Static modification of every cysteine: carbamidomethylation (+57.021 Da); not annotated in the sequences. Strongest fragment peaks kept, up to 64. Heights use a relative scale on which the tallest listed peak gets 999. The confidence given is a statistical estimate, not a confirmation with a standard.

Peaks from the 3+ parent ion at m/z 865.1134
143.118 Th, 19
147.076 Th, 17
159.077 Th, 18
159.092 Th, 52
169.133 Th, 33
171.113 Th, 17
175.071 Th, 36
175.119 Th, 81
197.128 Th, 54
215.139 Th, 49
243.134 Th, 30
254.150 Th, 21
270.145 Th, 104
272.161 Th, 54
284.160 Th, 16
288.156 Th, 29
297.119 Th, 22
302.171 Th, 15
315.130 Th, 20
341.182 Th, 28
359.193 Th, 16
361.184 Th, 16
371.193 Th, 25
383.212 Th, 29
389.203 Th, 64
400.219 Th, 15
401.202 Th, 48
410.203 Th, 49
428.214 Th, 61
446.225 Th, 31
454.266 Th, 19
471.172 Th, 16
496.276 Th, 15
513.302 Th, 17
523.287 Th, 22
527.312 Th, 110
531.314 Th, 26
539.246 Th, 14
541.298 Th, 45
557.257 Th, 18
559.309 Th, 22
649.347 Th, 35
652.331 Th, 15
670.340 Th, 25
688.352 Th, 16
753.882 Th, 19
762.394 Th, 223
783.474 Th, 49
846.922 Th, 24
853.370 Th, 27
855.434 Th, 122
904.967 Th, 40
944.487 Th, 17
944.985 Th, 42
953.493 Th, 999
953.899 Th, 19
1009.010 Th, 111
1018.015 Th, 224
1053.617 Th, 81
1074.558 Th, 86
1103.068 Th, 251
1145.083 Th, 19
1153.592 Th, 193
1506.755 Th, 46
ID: SSITGLEPVWPEEDNRPLLVGER
Match probability: 0.99
Formula: C114H181N31O38
Calculated monoisotopic mass: 2592.3184 Da
Mass error: -0.0 ppm
Share of listed intensity explained: 92%
Bonds covered: 14 of 22
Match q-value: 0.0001
Stretches of unproven order: P11-E12, E13-D14, N15-R16, P17-V20, G21-E22
Peaks accounted for: int GL-CO (143.118) | a2 (147.076) | int TG (159.077) | imm. W (159.092) | int PV-CO (169.133) | int GL (171.113) | b2 (175.071) | y1 (175.119) | int PV (197.128) | int IT (215.139) | int LE (243.134) | int ITG-H2O (254.150) | b3-H2O (270.145) | int ITG (272.161) | int SIT-H2O (284.160) | b3 (288.156) | int SIT (302.171) | int SITG (359.193) | y3 (361.184) | b4-H2O (371.193) | b4 (389.203) | int TGLE (401.202) | b5-H2O (428.214) | b5 (446.225) | int PEED (471.172) | y9²⁺ (527.312) | a6 (531.314) | b6-H2O (541.298) | b6 (559.309) | y11²⁺ (649.347) | b7-H2O (670.340) | b7 (688.352) | y13-NH3²⁺ (753.882) | y13²⁺ (762.394) | y7 (783.474) | y14-NH3²⁺ (846.922) | y14²⁺ (855.434) | y15²⁺ (904.967) | y16-H2O²⁺ (944.487) | y16-NH3²⁺ (944.985) | y16²⁺ (953.493) | y17-H2O²⁺ (1009.010) | y17²⁺ (1018.015) | y9 (1053.617) | y18²⁺ (1074.558) | y19²⁺ (1103.068) | y20-NH3²⁺ (1145.083) | y20²⁺ (1153.592) | y13-NH3 (1506.755)

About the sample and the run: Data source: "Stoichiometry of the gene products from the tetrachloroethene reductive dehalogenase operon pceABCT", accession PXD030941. The sample under study is from Dehalobacter restrictus. The protease used was trypsin. Instrument: Orbitrap Exploris 480, HCD.